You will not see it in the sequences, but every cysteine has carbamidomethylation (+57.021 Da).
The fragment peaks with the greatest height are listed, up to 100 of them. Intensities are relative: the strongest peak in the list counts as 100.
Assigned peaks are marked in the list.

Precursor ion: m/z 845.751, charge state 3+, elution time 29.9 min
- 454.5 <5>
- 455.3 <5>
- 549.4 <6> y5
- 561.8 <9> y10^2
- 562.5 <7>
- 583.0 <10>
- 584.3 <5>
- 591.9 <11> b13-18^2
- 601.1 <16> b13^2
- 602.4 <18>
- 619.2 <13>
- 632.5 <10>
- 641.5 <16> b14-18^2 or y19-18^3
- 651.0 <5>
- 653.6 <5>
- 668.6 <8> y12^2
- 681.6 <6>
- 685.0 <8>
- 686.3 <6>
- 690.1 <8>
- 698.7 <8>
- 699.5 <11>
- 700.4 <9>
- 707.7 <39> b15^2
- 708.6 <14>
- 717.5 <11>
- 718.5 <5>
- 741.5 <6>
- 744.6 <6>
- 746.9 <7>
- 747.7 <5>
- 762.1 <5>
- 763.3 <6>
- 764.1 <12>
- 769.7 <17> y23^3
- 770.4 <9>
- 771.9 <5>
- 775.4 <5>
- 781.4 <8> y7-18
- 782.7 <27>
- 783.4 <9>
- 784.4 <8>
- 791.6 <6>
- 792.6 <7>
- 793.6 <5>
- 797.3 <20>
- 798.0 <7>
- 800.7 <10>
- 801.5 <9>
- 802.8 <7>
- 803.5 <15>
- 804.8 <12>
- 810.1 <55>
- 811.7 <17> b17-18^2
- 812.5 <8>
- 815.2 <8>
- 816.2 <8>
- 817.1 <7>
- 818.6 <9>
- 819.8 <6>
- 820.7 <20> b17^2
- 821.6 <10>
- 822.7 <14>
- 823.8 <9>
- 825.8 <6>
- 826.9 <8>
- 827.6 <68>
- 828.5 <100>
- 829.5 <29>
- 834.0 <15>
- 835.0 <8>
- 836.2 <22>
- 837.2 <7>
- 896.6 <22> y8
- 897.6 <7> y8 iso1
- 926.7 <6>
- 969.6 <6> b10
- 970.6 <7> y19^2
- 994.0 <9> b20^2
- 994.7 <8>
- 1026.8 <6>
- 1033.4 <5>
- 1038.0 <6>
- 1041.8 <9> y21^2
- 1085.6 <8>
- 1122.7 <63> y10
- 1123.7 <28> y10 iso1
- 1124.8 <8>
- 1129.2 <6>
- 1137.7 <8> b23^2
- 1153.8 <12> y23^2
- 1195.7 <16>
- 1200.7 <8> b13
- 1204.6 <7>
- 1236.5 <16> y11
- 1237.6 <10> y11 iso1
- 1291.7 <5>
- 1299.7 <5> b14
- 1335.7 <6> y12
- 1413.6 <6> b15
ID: KTHSAASGTQGSSVNPEPLHSSLDK (99%)
Mods: none | Formula: C105H171N33O40 | Calculated monoisotopic mass: 2534.2361 Da | Matched intensity: 31% | Bond coverage: 10 of 24 | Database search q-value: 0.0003 | From protein: Hamartin (Tsc1, Q9EP53) | Location: 515-539 | Precursor neutral mass: 2534.231 Da | Residues whose order the peaks leave open: K1-T2, H3-S4, S7-Q10, G11-S13, P16-E17, P18-H20, S21-L23, D24-K25

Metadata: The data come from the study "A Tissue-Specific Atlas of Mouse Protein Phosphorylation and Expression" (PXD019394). The sample under study is from Mus musculus. The enzyme used for digestion was trypsin. Acquisition: CID on LTQ Orbitrap. Fragment tolerance: 0.5 m/z.